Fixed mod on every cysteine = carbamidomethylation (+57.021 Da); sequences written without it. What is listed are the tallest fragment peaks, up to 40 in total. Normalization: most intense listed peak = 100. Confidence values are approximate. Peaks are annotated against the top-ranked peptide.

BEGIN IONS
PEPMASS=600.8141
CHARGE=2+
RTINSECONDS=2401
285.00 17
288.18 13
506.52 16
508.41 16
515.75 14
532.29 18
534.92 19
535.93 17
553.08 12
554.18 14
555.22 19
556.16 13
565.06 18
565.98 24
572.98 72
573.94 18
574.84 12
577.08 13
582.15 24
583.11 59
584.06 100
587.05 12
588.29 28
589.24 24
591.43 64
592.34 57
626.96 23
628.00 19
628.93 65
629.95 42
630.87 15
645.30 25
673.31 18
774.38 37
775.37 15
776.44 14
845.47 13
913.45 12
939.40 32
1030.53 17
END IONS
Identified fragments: 288.18 [y2 +LR], 532.29 [y4 +ED], 645.30 [y5 +I], 774.38 [y6 +E], 845.47 [y7 +A], 1030.53 [y9 +AN], 515.75 [y9^2], 913.45 [b9], 591.43 [prec-H2O^2], 775.37 [y6 M+1]
Top candidate: VAANAEIEDLR (near certain, 99%)
Molecular formula: C50H85N15O19
Calculated monoisotopic mass: 1199.6146 Da
Error: -0.8 ppm
Intensity explained: 21%
Backbone bonds with an ion: 6 of 10

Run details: The digesting enzyme was trypsin. Fragmentation type: CID. Fragment masses are of low resolution, good to about 0.5 m/z.